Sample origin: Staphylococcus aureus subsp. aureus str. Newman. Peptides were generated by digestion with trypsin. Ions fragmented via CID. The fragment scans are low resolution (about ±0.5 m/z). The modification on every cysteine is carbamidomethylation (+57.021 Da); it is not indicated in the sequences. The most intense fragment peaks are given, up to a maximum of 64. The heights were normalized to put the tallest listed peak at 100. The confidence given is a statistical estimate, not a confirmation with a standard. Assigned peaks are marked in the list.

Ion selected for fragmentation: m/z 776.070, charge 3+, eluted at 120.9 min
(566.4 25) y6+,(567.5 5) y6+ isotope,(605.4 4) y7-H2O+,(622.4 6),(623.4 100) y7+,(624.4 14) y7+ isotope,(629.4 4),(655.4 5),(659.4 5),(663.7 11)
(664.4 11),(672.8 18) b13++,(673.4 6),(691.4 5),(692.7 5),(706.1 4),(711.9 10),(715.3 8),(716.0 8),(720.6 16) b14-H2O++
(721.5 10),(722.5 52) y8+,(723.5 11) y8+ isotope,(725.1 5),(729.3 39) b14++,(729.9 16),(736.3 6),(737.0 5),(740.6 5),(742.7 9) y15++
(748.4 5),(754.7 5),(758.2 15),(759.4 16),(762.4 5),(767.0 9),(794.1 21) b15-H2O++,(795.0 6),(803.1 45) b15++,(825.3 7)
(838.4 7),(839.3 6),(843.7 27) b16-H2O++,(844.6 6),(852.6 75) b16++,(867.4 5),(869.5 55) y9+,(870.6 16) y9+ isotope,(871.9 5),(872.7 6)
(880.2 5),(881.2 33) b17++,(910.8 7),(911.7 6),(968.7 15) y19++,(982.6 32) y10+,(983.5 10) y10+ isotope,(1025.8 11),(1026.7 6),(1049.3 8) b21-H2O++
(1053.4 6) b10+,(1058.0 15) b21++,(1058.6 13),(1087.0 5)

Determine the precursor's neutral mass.
The neutral mass is 2325.188 Da, from (m/z − 1.00728) × 3.

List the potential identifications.
* AGFDDGNR[Label:13C(6)15N(4)]PIGSFLFVGPTGVGK[Label:13C(6)15N(2)] - 0.99

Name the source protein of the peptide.
ATP-dependent Clp protease ATP-binding subunit ClpL (clpL, Q99R88), residues 441 to 463.

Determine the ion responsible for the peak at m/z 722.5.
The peak at m/z 722.5 is the ion y8+, which here means the last 8 residues (VGPTGVGK), charge 1+.

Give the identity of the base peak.
The ion observed at m/z 623.4 is y7+. It represents the last 7 residues (GPTGVGK), charge 1+.

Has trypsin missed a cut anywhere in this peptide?
No missed sites.